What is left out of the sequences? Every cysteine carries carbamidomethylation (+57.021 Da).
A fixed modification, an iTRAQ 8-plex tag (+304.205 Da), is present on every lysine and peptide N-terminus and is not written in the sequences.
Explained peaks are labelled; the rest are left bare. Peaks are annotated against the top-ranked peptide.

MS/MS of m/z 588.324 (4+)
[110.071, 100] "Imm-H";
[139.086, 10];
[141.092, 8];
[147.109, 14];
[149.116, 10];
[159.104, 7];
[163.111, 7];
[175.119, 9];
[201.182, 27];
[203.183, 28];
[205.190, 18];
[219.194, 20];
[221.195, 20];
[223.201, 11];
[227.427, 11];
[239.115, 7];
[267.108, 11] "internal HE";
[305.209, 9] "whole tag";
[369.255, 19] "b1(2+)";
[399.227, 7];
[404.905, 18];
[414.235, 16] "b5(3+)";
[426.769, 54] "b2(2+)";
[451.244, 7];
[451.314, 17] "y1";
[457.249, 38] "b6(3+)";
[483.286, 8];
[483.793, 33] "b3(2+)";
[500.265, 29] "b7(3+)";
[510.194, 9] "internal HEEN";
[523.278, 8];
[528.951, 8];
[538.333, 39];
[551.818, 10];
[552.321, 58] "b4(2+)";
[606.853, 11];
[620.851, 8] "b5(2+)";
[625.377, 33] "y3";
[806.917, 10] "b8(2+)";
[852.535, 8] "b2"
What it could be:
  KN(+0.98)NHHEENISSK [99%]
Mods: deamidation on N2; Calculated mass: 2349.2805 Da; Share of listed intensity explained: 58%; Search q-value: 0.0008; Measured neutral mass: 2349.267 Da; Residues whose order the peaks leave open: none

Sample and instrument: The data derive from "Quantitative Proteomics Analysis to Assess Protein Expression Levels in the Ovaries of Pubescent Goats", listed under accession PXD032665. The sample derives from Capra hircus. Experimental condition: strain: Anhui white goat; material: ovary; itraq mix: prepubertal and pubertal ovaries. Proteins were digested with trypsin. Data were collected on Q Exactive HF.